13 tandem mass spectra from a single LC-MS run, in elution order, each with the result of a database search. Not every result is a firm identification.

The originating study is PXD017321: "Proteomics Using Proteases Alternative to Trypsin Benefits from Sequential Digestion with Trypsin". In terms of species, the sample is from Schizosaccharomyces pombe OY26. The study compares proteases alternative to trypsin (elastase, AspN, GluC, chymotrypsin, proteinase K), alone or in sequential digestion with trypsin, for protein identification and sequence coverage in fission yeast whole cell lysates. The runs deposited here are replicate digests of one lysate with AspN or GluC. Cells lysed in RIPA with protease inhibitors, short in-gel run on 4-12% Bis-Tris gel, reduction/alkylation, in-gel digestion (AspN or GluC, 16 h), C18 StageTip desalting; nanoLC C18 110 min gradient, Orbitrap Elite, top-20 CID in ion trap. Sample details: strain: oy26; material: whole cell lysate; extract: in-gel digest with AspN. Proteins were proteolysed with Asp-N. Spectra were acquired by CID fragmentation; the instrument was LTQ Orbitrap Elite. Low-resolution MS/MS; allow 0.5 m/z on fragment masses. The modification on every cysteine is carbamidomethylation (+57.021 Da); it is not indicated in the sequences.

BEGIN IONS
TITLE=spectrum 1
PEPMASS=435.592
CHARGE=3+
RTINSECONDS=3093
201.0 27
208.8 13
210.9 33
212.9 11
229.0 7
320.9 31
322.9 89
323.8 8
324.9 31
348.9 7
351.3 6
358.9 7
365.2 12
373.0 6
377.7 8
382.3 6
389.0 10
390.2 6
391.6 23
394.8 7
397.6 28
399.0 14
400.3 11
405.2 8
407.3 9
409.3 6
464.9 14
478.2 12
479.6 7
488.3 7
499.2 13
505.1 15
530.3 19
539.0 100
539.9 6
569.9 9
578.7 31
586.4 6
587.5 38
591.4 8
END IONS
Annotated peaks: a2 at 201.0, b2 at 229.0, y3 at 365.2, y10^3+ at 397.6, y4 at 478.2, y8^2+ at 488.3, y9^2+ at 539.0, b10^2+ at 578.7, b5 at 586.4, y5 at 591.4
Assignment: DLTKKQLISKM - firm, 99%
Calculated mass: 1303.7534 Da
Cleavages seen: 8 of 10

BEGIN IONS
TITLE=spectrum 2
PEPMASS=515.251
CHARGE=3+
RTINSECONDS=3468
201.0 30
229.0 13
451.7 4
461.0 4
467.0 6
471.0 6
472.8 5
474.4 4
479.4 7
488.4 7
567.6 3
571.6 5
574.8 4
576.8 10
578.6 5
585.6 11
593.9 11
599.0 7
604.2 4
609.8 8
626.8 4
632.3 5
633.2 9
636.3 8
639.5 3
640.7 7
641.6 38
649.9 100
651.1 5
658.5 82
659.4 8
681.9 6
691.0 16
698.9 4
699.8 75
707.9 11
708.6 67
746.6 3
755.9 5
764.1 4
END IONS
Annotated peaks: a2 at 201.0, b2 at 229.0, y9^2+ at 593.9, b10-H2O^2+ at 633.2, b5 at 649.9, b5 iso1 at 651.1, y10^2+ at 658.5, b11^2+ at 699.8
Assignment: DIEEYKRVYSNQ - good, 95%
Calculated mass: 1542.7314 Da
Cleavages seen: 4 of 11

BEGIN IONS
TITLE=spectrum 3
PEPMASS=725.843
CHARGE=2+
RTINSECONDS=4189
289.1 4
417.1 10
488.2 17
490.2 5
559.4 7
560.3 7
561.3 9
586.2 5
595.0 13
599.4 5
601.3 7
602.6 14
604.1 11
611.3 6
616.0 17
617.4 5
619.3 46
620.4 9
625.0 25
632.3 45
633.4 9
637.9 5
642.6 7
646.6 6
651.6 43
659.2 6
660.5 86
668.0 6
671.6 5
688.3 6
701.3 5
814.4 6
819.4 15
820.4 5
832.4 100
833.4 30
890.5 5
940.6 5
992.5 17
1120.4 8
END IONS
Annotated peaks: b4 at 490.2, y10^2+ at 559.4, b5 at 561.3, y5-H2O at 601.3, y11^2+ at 602.6, y5 at 619.3, y5 iso1 at 620.4, b11^2+ at 625.0, b6 at 632.3, b6 iso1 at 633.4, b12^2+ at 660.5, b7-H2O at 701.3, b8-H2O at 814.4, y7 at 819.4, y7 iso1 at 820.4, b8 at 832.4, b8 iso1 at 833.4, y8 at 890.5, b9 at 992.5, b10 at 1120.4
Assignment: DMSRAASICQQAI - firm, 99%
Calculated mass: 1449.6704 Da
Cleavages seen: 10 of 12

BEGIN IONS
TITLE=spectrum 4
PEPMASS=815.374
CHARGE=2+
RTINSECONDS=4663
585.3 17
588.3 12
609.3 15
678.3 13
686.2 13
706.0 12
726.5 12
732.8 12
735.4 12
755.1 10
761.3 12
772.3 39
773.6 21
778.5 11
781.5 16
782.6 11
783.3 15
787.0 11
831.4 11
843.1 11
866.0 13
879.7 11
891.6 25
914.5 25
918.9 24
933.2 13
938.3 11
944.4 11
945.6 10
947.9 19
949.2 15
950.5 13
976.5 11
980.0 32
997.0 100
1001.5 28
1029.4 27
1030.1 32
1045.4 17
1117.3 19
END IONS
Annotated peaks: b5 at 585.3, y5 at 588.3, b6 at 686.2, b7-H2O at 781.5, y8 at 831.4, b8 at 914.5, y9 at 944.4, y10 at 1045.4
Assignment: DNNKITIDGATSM(ox)SF - good, 90%
Calculated mass: 1628.7352 Da
Cleavages seen: 5 of 14

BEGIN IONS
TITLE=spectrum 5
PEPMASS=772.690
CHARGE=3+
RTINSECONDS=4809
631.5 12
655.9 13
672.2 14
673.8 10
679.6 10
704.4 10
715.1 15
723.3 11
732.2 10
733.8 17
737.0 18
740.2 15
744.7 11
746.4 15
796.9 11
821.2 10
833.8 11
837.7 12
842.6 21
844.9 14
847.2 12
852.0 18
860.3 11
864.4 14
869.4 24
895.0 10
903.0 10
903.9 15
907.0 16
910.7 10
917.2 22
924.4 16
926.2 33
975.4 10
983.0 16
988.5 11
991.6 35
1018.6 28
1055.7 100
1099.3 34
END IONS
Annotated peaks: b13^2+ at 740.2, b15^2+ at 869.4, b16^2+ at 926.2, b17^2+ at 991.6, b18^2+ at 1055.7, b19^2+ at 1099.3
Assignment: DESQYNLEKATAEEEIMKST - good, 90%
Calculated mass: 2315.0475 Da
Cleavages seen: 6 of 19

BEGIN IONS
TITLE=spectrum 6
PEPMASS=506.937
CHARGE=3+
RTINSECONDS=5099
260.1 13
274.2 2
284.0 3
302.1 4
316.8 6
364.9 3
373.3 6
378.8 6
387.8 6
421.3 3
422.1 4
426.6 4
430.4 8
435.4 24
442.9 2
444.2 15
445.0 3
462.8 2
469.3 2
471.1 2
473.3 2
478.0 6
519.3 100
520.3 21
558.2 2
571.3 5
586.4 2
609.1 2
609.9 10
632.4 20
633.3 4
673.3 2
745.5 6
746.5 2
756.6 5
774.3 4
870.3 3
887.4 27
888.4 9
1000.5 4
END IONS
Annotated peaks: y4^2+ at 260.1, b2-H2O at 284.0, b2 at 302.1, y5^2+ at 316.8, y6^2+ at 373.3, b6^2+ at 387.8, y3 at 422.1, b7-H2O^2+ at 435.4, b7^2+ at 444.2, y4 at 519.3, y4 iso1 at 520.3, y5 at 632.4, y5 iso1 at 633.3, b5 at 673.3, y6 at 745.5, y6 iso1 at 746.5, b6 at 774.3, b7 at 887.4, b7 iso1 at 888.4, b8 at 1000.5
Assignment: DWKNETLIPFQK - firm, 99%
Calculated mass: 1517.7878 Da
Cleavages seen: 6 of 11

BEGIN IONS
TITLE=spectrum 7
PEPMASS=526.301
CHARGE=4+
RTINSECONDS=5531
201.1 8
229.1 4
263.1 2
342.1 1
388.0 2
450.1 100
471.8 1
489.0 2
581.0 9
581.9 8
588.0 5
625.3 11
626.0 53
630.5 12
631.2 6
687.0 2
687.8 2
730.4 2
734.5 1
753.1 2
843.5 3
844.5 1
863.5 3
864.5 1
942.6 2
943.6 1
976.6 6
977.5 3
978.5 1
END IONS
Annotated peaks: a2 at 201.1, b2 at 229.1, y8^2+ at 450.1, y10^2+ at 581.0, y15^3+ at 588.0, y16^3+ at 625.3, y11^2+ at 630.5, y12^2+ at 687.0, b6 at 730.4, b7 at 843.5, b7 iso1 at 844.5, b8 at 942.6, b8 iso1 at 943.6
Assignment: DLLEKMLVFDPRKRISAA - good, 90%
Calculated mass: 2101.1718 Da
Cleavages seen: 6 of 17

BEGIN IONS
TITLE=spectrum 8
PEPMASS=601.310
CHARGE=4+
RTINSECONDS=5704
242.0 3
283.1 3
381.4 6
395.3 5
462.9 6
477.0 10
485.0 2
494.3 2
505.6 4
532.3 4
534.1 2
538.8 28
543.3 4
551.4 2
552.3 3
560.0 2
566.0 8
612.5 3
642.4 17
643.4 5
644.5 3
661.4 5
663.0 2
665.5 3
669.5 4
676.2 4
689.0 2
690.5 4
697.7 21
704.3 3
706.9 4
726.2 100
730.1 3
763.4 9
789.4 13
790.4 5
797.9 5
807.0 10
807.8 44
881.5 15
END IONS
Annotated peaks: b8^2+ at 477.0, y4 at 494.3, y14^3+ at 538.8, b5 at 543.3, y10^2+ at 612.5, b6 at 642.4, b6 iso1 at 643.4, y12^2+ at 697.7, y13^2+ at 726.2, y20^3+ at 763.4, b7 at 789.4, b7 iso1 at 790.4, y14^2+ at 807.8
Assignment: DVRTAVFYGGINIKQDMEAFK - firm, 99%
Calculated mass: 2401.2100 Da
Cleavages seen: 8 of 20

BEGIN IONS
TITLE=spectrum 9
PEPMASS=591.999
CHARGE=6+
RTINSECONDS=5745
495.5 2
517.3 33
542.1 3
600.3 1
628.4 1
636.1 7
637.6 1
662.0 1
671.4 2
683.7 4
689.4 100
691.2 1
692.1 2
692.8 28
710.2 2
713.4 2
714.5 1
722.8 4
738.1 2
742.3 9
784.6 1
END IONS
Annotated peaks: y5 at 517.3, b13^2+ at 636.1, y18^3+ at 689.4, b14^2+ at 692.8, b7 at 713.4, b7 iso1 at 714.5, b15^2+ at 742.3
Assignment: DSKGVLIAKTAEGLVPEEIHEIMALKEKRASIA - tentative, 60%

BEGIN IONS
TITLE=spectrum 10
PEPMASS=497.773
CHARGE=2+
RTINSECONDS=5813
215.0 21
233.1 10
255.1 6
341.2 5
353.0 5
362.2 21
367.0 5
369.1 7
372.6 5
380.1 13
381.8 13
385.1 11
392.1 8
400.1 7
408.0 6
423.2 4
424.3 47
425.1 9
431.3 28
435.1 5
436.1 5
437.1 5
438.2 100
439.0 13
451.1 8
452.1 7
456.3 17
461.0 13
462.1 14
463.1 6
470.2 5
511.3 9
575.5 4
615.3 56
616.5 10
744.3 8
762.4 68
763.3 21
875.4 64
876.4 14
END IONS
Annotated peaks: y2-H2O at 215.0, y2 at 233.1, b2-NH3 at 255.1, y3-H2O at 362.2, b3-H2O at 367.0, y3 at 380.1, b6^2+ at 381.8, b3 at 385.1, y7-H2O^2+ at 431.3, b7^2+ at 438.2, a4 at 456.3, y4 at 511.3, b5 at 615.3, b5 iso1 at 616.5, b6-H2O at 744.3, b6 at 762.4, b6 iso1 at 763.3, b7 at 875.4, b7 iso1 at 876.4
Assignment: DRLVMFLT - firm, 99%
Calculated mass: 993.5317 Da
Cleavages seen: 5 of 7

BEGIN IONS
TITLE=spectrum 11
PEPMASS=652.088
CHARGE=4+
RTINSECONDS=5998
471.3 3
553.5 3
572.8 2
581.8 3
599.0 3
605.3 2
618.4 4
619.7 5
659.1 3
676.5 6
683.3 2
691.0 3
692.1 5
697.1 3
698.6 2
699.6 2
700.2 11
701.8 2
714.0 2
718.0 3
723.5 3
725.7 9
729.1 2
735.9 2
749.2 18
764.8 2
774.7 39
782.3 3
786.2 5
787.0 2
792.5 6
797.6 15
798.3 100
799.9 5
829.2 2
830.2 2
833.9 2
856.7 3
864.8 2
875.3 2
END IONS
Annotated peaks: y20^3+ at 749.2, y14^2+ at 799.9
Assignment: DVFFAGIKEESLPAFENLSIHKN - good, 90%
Calculated mass: 2604.3224 Da
Cleavages seen: 2 of 22

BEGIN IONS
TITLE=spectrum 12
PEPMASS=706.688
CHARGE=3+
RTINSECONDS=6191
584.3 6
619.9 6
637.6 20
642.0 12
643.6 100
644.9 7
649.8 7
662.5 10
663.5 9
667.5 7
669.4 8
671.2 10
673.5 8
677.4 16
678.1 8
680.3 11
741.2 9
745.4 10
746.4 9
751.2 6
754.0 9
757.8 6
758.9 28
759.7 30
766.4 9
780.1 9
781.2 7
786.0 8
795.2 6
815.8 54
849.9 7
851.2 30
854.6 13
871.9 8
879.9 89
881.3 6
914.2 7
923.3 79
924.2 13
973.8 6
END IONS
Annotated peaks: b7-H2O at 584.3, y11^2+ at 642.0, y12^2+ at 677.4, y13^2+ at 758.9, y14^2+ at 815.8, y15^2+ at 851.2, y16^2+ at 879.9, y17^2+ at 923.3, y18^2+ at 973.8
Assignment: DGTSGALYAIFFHGFAKGMK - good, 90%
Calculated mass: 2117.0404 Da
Cleavages seen: 8 of 19

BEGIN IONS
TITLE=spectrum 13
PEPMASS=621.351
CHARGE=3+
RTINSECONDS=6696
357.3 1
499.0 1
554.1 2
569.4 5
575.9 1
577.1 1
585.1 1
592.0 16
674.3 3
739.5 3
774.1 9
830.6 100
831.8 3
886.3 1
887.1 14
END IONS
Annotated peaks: a5 at 569.4, b16^3+ at 592.0, y13-H2O^2+ at 674.3, a7 at 739.5, b14^2+ at 774.1, b15^2+ at 830.6, b16^2+ at 887.1
Assignment: DLIRVAVGIEHIDDIIA - tentative, 60%